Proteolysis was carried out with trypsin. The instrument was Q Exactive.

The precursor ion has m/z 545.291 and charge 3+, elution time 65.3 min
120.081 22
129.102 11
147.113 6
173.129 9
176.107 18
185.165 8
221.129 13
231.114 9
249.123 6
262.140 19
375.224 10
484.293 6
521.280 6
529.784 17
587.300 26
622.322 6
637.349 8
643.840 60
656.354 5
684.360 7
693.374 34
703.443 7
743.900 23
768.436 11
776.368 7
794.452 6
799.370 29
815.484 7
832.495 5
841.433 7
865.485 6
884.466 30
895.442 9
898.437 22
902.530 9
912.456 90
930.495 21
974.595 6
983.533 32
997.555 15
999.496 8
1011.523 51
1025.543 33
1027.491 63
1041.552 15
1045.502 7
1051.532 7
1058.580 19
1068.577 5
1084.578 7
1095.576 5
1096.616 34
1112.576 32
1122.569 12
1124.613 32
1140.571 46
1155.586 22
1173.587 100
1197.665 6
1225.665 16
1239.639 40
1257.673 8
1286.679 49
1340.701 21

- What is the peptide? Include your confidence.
  1) FTVIDQNRDGIIDK (0.99)

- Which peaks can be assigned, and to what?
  [(1173.587, "y10"), (643.840, "y11++"), (1286.679, "y11"), (693.374, "y12++"), (587.300, "y10++"), (743.900, "y13++"), (120.081, "imm. F"), (1155.586, "y10-H2O"), (930.495, "y8"), (262.140, "y2"), (529.784, "y9++"), (221.129, "a2"), (129.102, "y1-H2O"), (375.224, "y3"), (231.114, "b2-H2O"), (684.360, "y12-H2O++"), (147.113, "y1"), (249.123, "b2")]

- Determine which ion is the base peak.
  That peak, m/z 1173.587, is y10: the last 10 residues (DQNRDGIIDK), charge 1+.

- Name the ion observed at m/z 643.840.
  The m/z 643.840 peak is y11++, meaning the last 11 residues (IDQNRDGIIDK), charge 2+.